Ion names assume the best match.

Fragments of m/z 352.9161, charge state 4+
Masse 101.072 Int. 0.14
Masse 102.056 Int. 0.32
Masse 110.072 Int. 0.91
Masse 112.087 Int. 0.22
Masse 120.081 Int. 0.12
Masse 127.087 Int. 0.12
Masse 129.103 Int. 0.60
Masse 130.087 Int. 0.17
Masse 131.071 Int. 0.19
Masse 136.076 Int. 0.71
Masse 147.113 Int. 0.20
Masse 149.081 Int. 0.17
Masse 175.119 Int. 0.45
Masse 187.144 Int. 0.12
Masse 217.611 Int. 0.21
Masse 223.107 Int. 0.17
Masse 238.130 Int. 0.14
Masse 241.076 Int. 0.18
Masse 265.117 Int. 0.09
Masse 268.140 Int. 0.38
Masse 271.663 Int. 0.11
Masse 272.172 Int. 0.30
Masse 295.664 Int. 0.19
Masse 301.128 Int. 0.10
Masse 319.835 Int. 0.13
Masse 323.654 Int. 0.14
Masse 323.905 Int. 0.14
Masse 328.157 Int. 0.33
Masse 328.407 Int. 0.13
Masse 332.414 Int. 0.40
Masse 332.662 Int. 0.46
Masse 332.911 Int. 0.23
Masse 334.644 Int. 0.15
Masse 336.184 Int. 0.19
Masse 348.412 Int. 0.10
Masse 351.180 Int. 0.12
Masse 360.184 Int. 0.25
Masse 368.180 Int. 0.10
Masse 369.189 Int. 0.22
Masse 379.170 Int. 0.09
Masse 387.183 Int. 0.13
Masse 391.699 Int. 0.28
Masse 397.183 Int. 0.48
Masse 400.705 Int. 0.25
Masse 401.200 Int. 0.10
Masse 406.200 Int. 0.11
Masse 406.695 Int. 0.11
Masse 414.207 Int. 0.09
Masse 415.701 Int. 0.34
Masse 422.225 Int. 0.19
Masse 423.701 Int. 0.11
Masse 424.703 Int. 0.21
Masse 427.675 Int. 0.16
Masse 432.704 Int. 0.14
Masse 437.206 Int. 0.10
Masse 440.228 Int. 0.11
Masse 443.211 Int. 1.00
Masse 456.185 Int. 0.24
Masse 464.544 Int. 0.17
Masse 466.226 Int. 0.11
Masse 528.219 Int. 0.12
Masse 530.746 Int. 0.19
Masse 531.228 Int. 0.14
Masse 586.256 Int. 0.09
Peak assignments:
101.07	a1
102.06	immonium E
112.09	immonium R-NH3
175.12	y1
268.14	b2-NH3
295.66	y4^2+
348.41	precursor-H2O^4+
351.18	y5-H2O^2+
360.18	y5^2+
397.18	b3-NH3
414.21	b3
415.70	y6-H2O^2+
424.70	y6^2+
Sequences that fit: {"QREM[+15.9949]EEQMRR": 0.65, "QREMEEQM[+15.9949]RR": 0.35}
The doubt is over which residue is modified.
From protein: Splicing factor, proline- and glutamine-rich (SFPQ, P23246)
Residues: 582-591
Species: Homo sapiens
Measured neutral mass: 1407.635 Da

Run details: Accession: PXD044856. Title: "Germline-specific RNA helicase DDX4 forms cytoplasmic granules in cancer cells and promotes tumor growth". Organism of origin: Homo sapiens. Protein digestion was performed with trypsin. MS/MS on LTQ Orbitrap Elite, fragmentation by HCD.